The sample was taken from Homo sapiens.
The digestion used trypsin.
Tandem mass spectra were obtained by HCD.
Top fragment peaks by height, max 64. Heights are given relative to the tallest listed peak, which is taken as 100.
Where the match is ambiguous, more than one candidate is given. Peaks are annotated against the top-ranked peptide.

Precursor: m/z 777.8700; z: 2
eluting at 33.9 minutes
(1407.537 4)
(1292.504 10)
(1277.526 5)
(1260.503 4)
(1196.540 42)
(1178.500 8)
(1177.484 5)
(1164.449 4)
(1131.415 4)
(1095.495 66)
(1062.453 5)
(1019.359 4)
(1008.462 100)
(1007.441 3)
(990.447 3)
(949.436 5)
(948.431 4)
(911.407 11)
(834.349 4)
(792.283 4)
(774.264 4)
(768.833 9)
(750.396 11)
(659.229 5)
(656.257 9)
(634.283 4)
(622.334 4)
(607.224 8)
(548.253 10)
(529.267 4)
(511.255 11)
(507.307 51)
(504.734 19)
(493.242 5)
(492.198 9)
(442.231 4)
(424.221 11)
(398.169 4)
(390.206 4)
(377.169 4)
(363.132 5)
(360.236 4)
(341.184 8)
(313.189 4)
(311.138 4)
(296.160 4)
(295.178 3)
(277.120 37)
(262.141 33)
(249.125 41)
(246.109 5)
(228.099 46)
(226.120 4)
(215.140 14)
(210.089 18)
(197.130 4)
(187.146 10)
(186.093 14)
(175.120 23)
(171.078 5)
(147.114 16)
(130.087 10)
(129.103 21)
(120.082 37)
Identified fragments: 175.12 = y1 | 360.24 = y3 | 507.31 = y4 | 622.33 = y5 | 911.41 = y7 | 1008.46 = y8 | 504.73 = y8++ | 1095.50 = y9 | 548.25 = y9++ | 1196.54 = y10 | 246.11 = b3 | 990.45 = y8-H2O | 228.10 = b3-H2O | 341.18 = b4-H2O | 442.23 = b5-H2O | 529.27 = b6-H2O | 1177.48 = b11-H2O | 187.15 = internal TL-CO | 197.13 = internal TL-H2O | 215.14 = internal TL | 120.08 = imm(F)
Proposed sequence: GSTLTSPC[Carbamidomethyl]Q[Deamidated]DFGKR (near certain, 99%)
Mods: carbamidomethylation on C8 and deamidation on Q9 | Elemental formula: C64H103N19O24S | Intensity explained: 55% | Source protein: Pleckstrin (PLEK, P08567) | Protein's organism: Homo sapiens | Measured neutral mass: 1553.725 Da | Stretches of unproven order: G1-T3, C8-Q9, G12-K13